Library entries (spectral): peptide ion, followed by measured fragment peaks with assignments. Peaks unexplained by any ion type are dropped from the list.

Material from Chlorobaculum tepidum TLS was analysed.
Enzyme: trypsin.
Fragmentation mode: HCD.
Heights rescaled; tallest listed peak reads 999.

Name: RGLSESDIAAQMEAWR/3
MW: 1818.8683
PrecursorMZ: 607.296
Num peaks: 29
185.128 28 internal IA
200.102 65 internal AQ
201.087 29 internal EA
201.123 39 internal LS
258.124 22 internal AW
361.197 49 y2
373.177 20 b7^2+
401.686 61 y6-H2O^2+
414.247 21 b4
429.719 45 b8^2+
432.236 130 y3
465.238 43 b9^2+
543.288 60 b5
561.278 224 y4
630.316 21 b6
692.319 325 y5
745.347 999 b7
802.362 41 y6-H2O
803.350 116 y6-NH3
820.376 266 y6
858.431 319 b8
891.414 299 y7
901.472 58 a9
929.468 236 b9
945.424 24 y8-NH3
962.450 198 y8
972.512 51 a10
1000.505 100 b10
1128.563 62 b11
Reliability: very high

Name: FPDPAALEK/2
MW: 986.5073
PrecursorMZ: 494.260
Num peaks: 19
217.134 71 a2
240.134 198 internal PAA
258.145 82 y2-H2O
276.155 105 y2
284.124 48 internal DPA
314.687 173 y6^2+
353.219 67 internal PAAL
355.161 88 internal DPAA
360.155 72 b3
389.241 84 y3
420.725 154 y8^2+
452.214 74 internal PDPAA
460.276 98 y4
482.261 83 internal PAALE
531.313 79 y5
610.357 60 y6-H2O
628.366 999 y6
743.394 197 y7
840.445 172 y8
Reliability: very high

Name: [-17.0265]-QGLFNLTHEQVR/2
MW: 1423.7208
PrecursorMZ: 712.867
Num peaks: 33
200.139 102 internal NL-CO
215.139 55 internal LT
228.134 86 internal NL
233.165 49 internal LF-CO
239.114 45 internal TH
254.150 59 a3
261.159 49 internal LF
262.118 304 internal FN
274.188 53 y2
282.144 69 b3
375.201 55 internal LFN
401.218 232 a4
402.246 190 y3
429.213 211 b4
441.742 56 y7^2+
498.765 94 y8^2+
531.288 343 y4
543.257 189 b5
572.299 156 y9^2+
651.322 47 y5-NH3
656.340 229 b6
668.348 681 y5
703.859 51 precursor-H2O^2+
704.356 340 precursor-NH3^2+
751.385 54 y6-H2O
769.395 999 y6
864.467 51 y7-H2O
882.479 448 y7
979.495 68 y8-NH3
996.521 440 y8
1143.585 66 y9
1144.593 74 y9 iso1
1151.548 45 b10
Reliability: very high

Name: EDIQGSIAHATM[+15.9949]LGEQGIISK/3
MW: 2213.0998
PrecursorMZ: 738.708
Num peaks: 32
186.087 108 internal QG
201.123 239 internal SI
209.104 139 internal AH
216.134 125 y2-H2O
217.082 249 a2
227.066 422 b2-H2O
234.145 560 y2
242.149 156 internal IQ
245.077 999 b2
299.172 117 internal IQG
340.150 187 b3-H2O
347.229 388 y3
357.177 116 internal DIQ
372.152 95 internal GEQG
517.333 136 y5
645.393 117 y6
668.865 92 y13-CH4SO^2+
700.864 113 y13^2+
701.366 151 y13^2+ iso1
704.381 164 y14-CH4SO^2+
736.384 151 y14^2+
774.440 117 y7
831.457 428 y8
832.952 163 y17-CH4SO^2+
864.950 352 y17^2+
920.467 151 y18-NH3^2+
944.541 216 y9
1128.628 149 y11-CH4SO
1192.624 114 y11
1193.625 146 y11 iso1
1199.659 199 y12-CH4SO
1263.656 214 y12
Reliability: very high